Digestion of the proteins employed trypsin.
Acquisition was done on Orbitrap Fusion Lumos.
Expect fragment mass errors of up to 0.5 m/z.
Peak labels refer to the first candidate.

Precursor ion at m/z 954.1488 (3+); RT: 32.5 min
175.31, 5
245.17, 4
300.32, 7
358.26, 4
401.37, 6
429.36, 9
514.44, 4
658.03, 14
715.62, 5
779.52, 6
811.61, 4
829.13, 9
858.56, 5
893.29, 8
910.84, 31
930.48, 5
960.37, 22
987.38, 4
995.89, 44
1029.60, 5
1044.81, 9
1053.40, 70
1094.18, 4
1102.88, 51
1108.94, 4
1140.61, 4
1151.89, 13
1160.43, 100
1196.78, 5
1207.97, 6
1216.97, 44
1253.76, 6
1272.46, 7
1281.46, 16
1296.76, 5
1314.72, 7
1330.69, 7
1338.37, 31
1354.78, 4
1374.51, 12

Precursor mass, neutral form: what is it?
2859.425 Da; that is (m/z − 1.00728) times 3.

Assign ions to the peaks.
y1 175.31
y8 858.56
y12 1314.72
y12^2 658.03
y13^2 715.62
y14^2 779.52
y15^2 829.13
y16^2 910.84
y17^2 960.37
y18^2 995.89
y19^2 1053.40
y20^2 1102.88
y21^2 1160.43
y22^2 1216.97
y22^3 811.61
y23^2 1281.46
y24^2 1338.37
y25^2 1374.51
b3 300.32
b4 429.36
y12-18 1296.76
y22-18^2 1207.97
y23-18^2 1272.46
a4 401.37

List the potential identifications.
* LADELDVDAVYVKDEGRNPTGTVLDR, 99%

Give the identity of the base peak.
The signal at m/z 1160.43 is annotated y21^2: the last 21 residues (DVDAVYVKDEGRNPTGTVLDR), charge 2+.